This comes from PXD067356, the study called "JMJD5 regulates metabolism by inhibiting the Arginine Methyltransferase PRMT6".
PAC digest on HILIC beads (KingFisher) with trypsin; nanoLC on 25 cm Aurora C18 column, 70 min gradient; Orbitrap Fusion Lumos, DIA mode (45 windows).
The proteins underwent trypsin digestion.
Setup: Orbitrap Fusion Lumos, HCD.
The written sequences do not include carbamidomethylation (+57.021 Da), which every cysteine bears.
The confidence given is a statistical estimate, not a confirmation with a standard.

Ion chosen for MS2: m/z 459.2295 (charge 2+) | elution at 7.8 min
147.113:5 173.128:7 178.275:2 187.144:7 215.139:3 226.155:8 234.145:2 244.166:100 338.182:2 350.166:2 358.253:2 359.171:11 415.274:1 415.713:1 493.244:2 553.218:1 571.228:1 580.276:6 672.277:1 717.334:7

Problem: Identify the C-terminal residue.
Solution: Lysine (K).

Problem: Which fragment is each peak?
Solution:
147.11 y1 +K
493.24 y4 +CSV
580.28 y5 +S
717.33 y6 +H
359.17 y6++
415.71 y7++ +L
338.18 b3 +SLH
672.28 b6 +SCS
350.17 y6-H2O++
173.13 a2

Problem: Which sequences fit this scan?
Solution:
* SLHSCSVK | high

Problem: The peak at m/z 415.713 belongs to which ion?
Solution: That's y7++ at m/z 415.713, in other words the last 7 residues (LHSCSVK), charge 2+.